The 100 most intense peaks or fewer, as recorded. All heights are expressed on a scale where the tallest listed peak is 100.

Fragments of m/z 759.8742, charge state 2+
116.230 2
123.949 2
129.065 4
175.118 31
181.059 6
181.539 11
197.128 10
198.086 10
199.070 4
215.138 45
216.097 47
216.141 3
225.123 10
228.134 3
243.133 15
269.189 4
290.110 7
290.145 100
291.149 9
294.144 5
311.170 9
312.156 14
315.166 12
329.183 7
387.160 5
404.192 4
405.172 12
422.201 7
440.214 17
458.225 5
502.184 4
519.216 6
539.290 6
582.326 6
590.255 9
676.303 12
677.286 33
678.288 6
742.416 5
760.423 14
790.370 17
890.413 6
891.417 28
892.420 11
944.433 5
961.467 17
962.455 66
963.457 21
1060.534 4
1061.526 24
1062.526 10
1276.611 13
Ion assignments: y1 = 175.118 | y2 = 290.145 | y3 = 405.172 | y4 = 519.216 | y5 = 590.255 | y6 = 677.286 | y7 = 790.370 | y8 = 891.417 | y9 = 962.455 | y10 = 1061.526 | y12 = 1276.611 | b2 = 243.133 | b4 = 458.225 | y3-18 = 387.160 | y4-17 = 502.184 | y9-18 = 944.433 | b2-18 = 225.123 | b3-18 = 312.156 | b4-18 = 440.214 | b5-18 = 539.290 | a2 = 215.138 | internal SQ-18 = 198.086 | internal SQ = 216.097 | internal QV = 228.134 | internal ISQ-18 = 311.170 | internal SQV = 315.166 | internal ISQ = 329.183 | a2 M+1 = 216.141 | y2 M+1 = 291.149 | y6 M+1 = 678.288 | y8 M+1 = 892.420 | y9 M+1 = 963.457 | y10 M+1 = 1062.526
Proposed peptide: EISQVATISANN(+0.98)DR
Confidence: strong, 90%
Other candidates: EISQVATISAN(+0.98)NDR [very weak, 5%]
PTMs: deamidation on N12 | Elemental formula: C61H103N19O26 | Theoretical neutral mass: 1517.7322 Da | Precursor error: +1.1 ppm | Explained intensity: 83% | From protein: Chaperonin GroEL (groEL, A0A564ZLJ9) | Location: 143-156 | Neutral mass: 1517.734 Da

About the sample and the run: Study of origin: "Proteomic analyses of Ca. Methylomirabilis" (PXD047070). Species: Methylomirabilis (SeqCode). Proteomic profiling of a bioreactor enrichment culture of Candidatus Methylomirabilis performing methane-dependent complete denitrification. Per the protocol, three biological replicates were sampled at the enrichment stage (day 380) and at the purification stage (day 1330); only one run is deposited. Recorded for this sample: treatment: methane-dependent complete denitrification; method: LC-MS/MS data-dependent acquisition. Digestion enzyme: trypsin. Acquired with HCD fragmentation.